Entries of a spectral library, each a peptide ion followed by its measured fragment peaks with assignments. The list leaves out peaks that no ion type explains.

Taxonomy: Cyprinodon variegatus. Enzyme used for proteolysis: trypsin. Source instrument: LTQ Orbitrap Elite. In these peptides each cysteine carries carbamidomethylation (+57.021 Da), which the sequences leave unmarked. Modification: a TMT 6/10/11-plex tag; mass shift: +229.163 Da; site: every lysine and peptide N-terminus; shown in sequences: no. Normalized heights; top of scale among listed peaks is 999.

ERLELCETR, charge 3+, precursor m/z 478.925
102.055;354 <E immonium>
112.087;169 <R-NH3 immonium>
133.043;236 <C(cam) immonium>
158.093;219 <y1-NH3>
175.119;607 <y1>
230.171;400 <tag ion>
259.140;197 <y2-NH3>
276.167;756 <y2>
331.218;74 <a1>
359.213;138 <b1>
391.128;77 <int(CET)>
405.209;186 <y3>
498.288;627 <b2-NH3>
515.314;295 <b2>
548.213;77 <y4-NH3>
565.240;673 <y4>
611.371;368 <b3-NH3>
678.324;404 <y5>
729.446;312 <a4>
740.415;350 <b4-NH3>
757.443;669 <b4>
789.353;112 <y6-H2O>
807.367;289 <y6>
842.529;277 <a5>
870.524;255 <b5>
920.448;262 <y7>
1002.560;572 <a6>
1030.557;206 <b6>
1059.519;187 <y8-NH3>
1131.602;487 <a7>
1159.598;234 <b7>
1434.759;999 <prec>
ID confidence: almost certain, 99%

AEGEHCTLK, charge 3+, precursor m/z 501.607
102.055;31 <E immonium>
110.071;862 <H immonium>
133.043;103 <C(cam) immonium>
230.171;502 <tag ion>
273.212;56 <a1>
298.097;50 <int(HC)>
301.208;75 <b1>
376.276;441 <y1>
377.190;171 <b5(2+)>
402.256;68 <a2>
430.250;173 <b2>
444.252;41 <y5(2+)>
457.204;45 <b6(2+)>
459.279;33 <a3>
487.271;242 <b3>
489.360;223 <y2>
588.320;593 <a4>
590.408;365 <y3>
616.314;999 <b4>
725.377;194 <a5>
750.440;202 <y4>
753.374;90 <b5>
ID confidence: almost certain, 99%

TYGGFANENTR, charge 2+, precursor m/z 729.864
112.087;81 <R-NH3 immonium>
120.081;250 <F immonium>
136.076;134 <Y immonium>
158.092;160 <y1-NH3>
175.119;407 <y1>
230.170;999 <tag ion>
259.140;111 <y2-NH3>
262.119;99 <int(GGF)>
276.134;81 <int(GFA)>
276.166;81 <y2>
278.113;121 <int(YGG)>
303.223;273 <a1>
331.218;376 <b1>
333.156;143 <int(FAN)>
373.183;166 <y3-NH3>
390.210;327 <y3>
466.285;78 <a2>
494.281;76 <b2>
580.327;72 <a4>
608.325;531 <b4>
616.270;78 <y5-NH3>
704.330;65 <y6>
727.398;298 <a5>
755.393;539 <b5>
798.435;83 <a6>
826.432;230 <b6>
851.401;72 <y7>
940.476;254 <b7>
965.441;203 <y9>
1128.498;256 <y10>
1183.547;86 <b9>
1458.714;376 <prec>
ID confidence: almost certain, 99%

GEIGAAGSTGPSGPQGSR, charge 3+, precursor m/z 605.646
175.119;172 <y1>
230.170;234 <tag ion>
319.172;132 <y3>
388.239;158 <a2>
393.199;70 <y8(2+)>
416.234;365 <b2>
501.322;102 <a3>
529.319;199 <b3>
544.283;269 <y5>
584.278;66 <y6-NH3>
586.340;909 <b4>
601.305;329 <y6>
629.382;344 <a5>
657.377;999 <b5>
688.337;461 <y7>
700.420;82 <a6>
728.413;262 <b6>
785.383;473 <y8>
785.438;128 <b7>
842.412;354 <y9>
844.474;83 <a8>
854.456;108 <b8-H2O>
872.467;74 <b8>
943.456;110 <y10>
ID confidence: almost certain, 99%

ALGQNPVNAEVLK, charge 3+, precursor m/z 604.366
230.170;389 <tag ion>
273.212;28 <a1>
301.207;91 <b1>
311.172;67 <int(NPV)>
315.130;65 <int(NAE)>
376.276;293 <y1>
414.292;114 <b2>
471.313;158 <b3>
489.361;221 <y2>
571.377;99 <a4>
588.428;141 <y3>
599.371;476 <b4>
685.419;141 <a5>
696.388;23 <b5-NH3>
713.414;999 <b5>
717.471;84 <y4>
788.509;56 <y5>
810.465;22 <b6>
885.524;25 <y6-NH3>
902.552;90 <y6>
1094.615;78 <b9>
ID confidence: almost certain, 99%